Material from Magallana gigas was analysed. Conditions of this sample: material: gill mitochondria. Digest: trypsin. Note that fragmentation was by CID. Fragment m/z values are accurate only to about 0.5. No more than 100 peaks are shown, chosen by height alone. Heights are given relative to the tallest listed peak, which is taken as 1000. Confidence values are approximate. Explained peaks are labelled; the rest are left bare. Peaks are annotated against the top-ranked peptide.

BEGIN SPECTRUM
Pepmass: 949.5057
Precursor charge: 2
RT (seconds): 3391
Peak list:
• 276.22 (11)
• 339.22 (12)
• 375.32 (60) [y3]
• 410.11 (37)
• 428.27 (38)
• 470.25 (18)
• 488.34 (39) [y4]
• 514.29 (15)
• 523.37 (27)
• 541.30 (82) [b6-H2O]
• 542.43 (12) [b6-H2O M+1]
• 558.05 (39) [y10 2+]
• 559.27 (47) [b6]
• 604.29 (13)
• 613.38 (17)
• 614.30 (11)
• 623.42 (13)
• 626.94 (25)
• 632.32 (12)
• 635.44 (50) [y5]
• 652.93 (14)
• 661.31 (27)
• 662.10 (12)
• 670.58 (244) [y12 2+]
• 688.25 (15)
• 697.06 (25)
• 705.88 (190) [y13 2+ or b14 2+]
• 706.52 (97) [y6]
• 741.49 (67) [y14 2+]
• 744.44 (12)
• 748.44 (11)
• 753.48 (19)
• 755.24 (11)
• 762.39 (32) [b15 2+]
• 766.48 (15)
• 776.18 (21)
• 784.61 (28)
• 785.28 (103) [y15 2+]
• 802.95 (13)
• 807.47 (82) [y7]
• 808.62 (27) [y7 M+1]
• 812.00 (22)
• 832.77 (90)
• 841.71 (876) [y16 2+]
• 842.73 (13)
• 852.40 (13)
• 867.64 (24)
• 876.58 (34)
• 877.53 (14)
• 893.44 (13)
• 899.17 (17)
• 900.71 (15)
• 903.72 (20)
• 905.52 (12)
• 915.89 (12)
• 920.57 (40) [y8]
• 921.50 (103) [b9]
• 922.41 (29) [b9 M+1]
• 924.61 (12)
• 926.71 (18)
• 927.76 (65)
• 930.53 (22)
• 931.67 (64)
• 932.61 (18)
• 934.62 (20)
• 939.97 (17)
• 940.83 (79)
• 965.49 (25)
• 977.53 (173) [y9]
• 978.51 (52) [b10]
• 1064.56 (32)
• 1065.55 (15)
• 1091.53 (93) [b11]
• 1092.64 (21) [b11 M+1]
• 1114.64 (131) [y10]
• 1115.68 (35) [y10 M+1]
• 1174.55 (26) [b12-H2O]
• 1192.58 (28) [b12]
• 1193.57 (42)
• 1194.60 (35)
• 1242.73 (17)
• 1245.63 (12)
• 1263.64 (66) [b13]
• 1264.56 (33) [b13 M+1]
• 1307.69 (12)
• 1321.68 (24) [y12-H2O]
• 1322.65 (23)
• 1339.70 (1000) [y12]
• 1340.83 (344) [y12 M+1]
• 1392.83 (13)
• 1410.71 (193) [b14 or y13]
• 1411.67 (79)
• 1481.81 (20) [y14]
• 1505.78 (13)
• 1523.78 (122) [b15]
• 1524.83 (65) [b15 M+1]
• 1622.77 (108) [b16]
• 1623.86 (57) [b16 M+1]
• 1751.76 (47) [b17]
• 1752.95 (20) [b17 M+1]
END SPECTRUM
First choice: TDLSAAPQHGITAFIVEK (99%)
Monoisotopic mass: 1896.9945 Da
Share of listed intensity explained: 78%
Backbone bonds with an ion: 14 of 17
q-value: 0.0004
Neutral mass: 1896.997 Da
Order taken from the database: T1-D2, P7-Q8